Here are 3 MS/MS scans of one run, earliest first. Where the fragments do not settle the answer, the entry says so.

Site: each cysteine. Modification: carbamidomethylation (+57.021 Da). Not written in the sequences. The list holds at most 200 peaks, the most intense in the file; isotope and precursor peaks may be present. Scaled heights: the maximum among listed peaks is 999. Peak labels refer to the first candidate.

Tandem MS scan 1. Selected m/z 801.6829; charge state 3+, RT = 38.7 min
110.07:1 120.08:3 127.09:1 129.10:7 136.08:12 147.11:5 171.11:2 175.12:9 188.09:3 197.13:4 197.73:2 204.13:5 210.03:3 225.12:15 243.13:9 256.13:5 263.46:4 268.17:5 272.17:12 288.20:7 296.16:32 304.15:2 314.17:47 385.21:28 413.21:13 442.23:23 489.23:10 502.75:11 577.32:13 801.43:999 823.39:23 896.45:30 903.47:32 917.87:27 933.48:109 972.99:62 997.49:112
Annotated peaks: 110.07 = imm(H); 129.10 = y1-H2O; 136.08 = imm(Y); 147.11 = y1; 204.13 = y2; 225.12 = b2-H2O; 243.13 = b2; 296.16 = b3-H2O; 314.17 = b3; 385.21 = b4; 442.23 = b5; 933.48 = y10-CH4SO; 997.49 = y10
First choice: [Formyl]-LTAAGEYGYYCEPHQGAGM[Oxidation]VGK 40%; else another sequence or form 60%
Observed mass: 2402.027 Da

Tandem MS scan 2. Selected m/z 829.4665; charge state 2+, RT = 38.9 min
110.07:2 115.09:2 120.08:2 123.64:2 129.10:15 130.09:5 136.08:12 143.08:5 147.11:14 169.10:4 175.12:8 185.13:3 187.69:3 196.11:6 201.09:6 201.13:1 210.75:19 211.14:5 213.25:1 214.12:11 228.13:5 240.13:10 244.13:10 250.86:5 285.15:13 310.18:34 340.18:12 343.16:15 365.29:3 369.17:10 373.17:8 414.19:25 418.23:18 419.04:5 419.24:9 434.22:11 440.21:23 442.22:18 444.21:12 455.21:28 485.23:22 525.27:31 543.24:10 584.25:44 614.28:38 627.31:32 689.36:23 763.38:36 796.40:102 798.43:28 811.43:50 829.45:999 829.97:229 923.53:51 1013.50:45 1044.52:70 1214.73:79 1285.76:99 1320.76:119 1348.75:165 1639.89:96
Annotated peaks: 129.10 = a1; 130.09 = y1-NH3; 136.08 = imm(Y); 147.11 = y1; 240.13 = b2-H2O; 310.18 = y2; 373.17 = b3; 444.21 = b4; 525.27 = y5; 923.53 = b8; 1214.73 = y11; 1285.76 = y12; 1320.76 = a13; 1348.75 = b13
First choice: [Formyl]-KTDAPLRLPISGAYK 15%; else K[Formyl]TDAPLRLPISGAYK 15%; else KT[Formyl]DAPLRLPISGAYK 10%; else another sequence or form 60%
The site of the modification is ambiguous.
Observed mass: 1656.918 Da

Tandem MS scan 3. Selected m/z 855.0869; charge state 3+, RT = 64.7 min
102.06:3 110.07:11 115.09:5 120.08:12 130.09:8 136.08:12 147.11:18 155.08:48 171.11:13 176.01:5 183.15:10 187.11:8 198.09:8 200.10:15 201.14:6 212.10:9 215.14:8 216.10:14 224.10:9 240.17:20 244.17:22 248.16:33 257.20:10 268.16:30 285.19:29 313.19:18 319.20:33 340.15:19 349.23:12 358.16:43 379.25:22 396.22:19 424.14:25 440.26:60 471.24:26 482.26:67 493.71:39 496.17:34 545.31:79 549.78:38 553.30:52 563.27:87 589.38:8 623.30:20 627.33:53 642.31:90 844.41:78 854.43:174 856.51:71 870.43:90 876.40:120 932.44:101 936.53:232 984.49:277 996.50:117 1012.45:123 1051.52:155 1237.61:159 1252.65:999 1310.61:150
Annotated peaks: 110.07 = imm(H); 120.08 = imm(F); 130.09 = y1-NH3; 136.08 = imm(Y); 147.11 = y1; 155.08 = b2; 240.17 = a3; 248.16 = y2; 268.16 = b3; 319.20 = y3; 396.22 = b4; 482.26 = y4; 553.30 = y5; 563.27 = b10^2; 627.33 = y12^2; 932.44 = b18^2; 1012.45 = b9; 1310.61 = b12
First choice: GPIQNLDDHLANPTAVNAFAYATK with a sodium ion in place of a proton (+21.982 Da); the site is not settled 90%
Observed mass: 2562.239 Da

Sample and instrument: This sample is of Chlamydomonas reinhardtii origin. The study examines how UV-B exposure changes the proteome of the green alga Chlamydomonas reinhardtii, with attention to photoprotection and light-harvesting complex proteins. Cells were exposed to UV-B or kept under a UV-B-blocking filter, both under dim white light, for 16 h, in three biological replicates each. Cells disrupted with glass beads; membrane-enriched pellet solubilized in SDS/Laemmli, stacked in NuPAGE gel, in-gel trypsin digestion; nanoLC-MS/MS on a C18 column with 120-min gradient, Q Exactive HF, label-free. Recorded for this sample: material: cells, membrane-enriched pellet; treatment: UV-B; time: 16 h; medium: High Salt Medium. Proteins were proteolysed with trypsin. Instrument: Q Exactive HF.